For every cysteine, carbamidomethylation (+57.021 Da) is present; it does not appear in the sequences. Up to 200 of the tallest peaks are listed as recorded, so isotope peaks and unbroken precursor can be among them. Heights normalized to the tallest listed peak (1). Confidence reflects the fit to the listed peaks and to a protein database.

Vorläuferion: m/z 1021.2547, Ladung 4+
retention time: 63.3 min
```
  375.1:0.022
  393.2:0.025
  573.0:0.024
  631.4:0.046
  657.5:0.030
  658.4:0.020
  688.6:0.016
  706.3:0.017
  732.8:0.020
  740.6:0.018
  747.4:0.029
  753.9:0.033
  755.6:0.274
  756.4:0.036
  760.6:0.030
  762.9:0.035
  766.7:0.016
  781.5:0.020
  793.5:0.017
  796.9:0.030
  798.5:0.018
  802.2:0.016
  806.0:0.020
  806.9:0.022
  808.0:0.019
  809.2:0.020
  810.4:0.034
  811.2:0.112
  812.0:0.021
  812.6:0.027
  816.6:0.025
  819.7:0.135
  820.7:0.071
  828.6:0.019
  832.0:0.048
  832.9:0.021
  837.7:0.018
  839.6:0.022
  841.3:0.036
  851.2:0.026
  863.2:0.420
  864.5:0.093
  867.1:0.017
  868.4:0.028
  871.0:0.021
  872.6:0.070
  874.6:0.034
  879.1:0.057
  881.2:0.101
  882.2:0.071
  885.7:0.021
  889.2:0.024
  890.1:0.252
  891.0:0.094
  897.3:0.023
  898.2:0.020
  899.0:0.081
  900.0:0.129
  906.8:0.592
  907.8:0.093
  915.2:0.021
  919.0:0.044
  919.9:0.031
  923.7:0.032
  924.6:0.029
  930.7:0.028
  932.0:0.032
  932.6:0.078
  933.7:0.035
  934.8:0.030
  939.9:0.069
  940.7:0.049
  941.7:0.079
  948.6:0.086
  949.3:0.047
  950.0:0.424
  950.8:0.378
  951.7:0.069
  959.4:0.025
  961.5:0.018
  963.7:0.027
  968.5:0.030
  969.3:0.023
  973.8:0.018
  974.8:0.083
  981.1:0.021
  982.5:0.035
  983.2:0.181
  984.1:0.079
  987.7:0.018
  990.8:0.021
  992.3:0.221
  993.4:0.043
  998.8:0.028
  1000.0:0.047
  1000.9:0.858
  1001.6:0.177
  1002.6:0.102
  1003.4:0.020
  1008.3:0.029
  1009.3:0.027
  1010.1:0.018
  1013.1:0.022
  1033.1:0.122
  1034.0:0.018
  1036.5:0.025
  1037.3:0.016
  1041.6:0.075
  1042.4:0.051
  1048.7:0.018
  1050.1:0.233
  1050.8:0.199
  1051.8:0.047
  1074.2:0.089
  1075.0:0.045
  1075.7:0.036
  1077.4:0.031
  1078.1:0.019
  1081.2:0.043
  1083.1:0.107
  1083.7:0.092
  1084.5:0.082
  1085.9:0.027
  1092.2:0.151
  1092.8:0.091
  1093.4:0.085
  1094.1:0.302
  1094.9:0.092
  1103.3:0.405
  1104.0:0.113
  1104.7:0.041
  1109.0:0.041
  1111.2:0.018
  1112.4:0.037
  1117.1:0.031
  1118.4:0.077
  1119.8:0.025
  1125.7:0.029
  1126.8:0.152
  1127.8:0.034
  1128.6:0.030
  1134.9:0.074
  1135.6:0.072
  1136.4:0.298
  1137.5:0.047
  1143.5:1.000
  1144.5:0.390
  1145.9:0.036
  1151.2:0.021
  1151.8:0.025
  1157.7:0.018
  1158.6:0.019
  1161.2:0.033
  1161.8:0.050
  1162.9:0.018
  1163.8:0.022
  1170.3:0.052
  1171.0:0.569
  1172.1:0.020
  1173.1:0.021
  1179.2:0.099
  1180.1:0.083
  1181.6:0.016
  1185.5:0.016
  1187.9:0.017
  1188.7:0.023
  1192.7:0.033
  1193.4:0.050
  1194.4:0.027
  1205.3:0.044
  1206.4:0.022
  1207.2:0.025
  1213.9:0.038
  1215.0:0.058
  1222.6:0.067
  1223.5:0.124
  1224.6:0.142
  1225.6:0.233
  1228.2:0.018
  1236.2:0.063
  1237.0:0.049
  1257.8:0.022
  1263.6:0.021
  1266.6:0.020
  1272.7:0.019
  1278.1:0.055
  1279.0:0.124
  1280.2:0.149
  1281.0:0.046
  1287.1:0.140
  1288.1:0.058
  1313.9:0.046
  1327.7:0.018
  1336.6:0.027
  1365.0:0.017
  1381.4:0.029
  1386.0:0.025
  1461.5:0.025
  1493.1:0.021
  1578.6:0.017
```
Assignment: TFPSVRQSSGLYSLSSVVSVTSSSQ[Deamidated]PVTCNVAHPATNTK
Confidence: tentative
Other candidates: TFPSVRQSSGLYSLSSVVSVTSSSQPVTCN[Deamidated]VAHPATNTK (doubtful); TFPSVRQSSGLYSLSSVVSVTSSSQPVTCNVAHPATNTK as its M+1 isotope (doubtful); TFPSVRQSSGLYSLSSVVSVTSSSQPVTCNVAHPATN[Deamidated]TK (doubtful)
Measured neutral mass: 4080.990 Da
Assigned peaks for the leading candidate: 631.4 y6+, 755.6 y14++, 899.0 b17++, 906.8 y17++, 948.6 b18++, 950.8 y18++, 974.8 y28+++, 983.2 b19-H2O++, 1000.9 y19++, 1083.1 b21-H2O++, 1092.2 b21++, 1094.1 y21++, 1143.5 y22++, 1179.2 b23++, 1280.2 y25++, 1287.1 b25++

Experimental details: The analysed material came from Mus musculus. Recorded for this sample: material: brain cortex; time: embryonic day 18. Digestion enzyme: trypsin. Acquired on Orbitrap Exploris 480 with CID. The fragment scans are low resolution (about ±0.5 m/z).